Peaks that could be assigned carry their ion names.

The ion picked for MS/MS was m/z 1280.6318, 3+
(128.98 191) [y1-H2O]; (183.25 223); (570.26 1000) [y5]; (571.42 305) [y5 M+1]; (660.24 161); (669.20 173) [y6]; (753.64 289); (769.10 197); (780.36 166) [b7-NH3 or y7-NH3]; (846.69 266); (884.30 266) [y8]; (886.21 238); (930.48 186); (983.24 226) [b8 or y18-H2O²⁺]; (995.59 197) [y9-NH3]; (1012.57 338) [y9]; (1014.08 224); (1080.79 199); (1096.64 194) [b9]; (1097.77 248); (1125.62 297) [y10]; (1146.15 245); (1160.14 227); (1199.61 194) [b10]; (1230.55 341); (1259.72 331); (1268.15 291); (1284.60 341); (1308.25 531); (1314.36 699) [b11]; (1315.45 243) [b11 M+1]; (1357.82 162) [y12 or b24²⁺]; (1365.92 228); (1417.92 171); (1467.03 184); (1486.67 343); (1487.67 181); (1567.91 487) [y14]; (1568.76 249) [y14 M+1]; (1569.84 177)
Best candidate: QTRPVQSWLCDPDAMEQGETPLTMLQSQVPNIVK
P(correct): 0.90
Mods: none | Mass error: +1.1 ppm | Intensity explained: 48% | Bonds covered: 9 of 33 | Order not shown by the fragments: Q1-L9, P12-T20, P21-M24, S27-Q28, P30-K34

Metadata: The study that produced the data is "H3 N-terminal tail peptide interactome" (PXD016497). This one is from Xenopus laevis. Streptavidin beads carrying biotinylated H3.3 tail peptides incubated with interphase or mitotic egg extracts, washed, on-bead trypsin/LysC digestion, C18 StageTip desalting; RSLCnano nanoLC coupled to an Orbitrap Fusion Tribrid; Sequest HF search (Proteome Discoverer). Proteolysis was carried out with trypsin. Ion dissociation was performed by HCD. The fragment scans are low resolution (about ±0.5 m/z).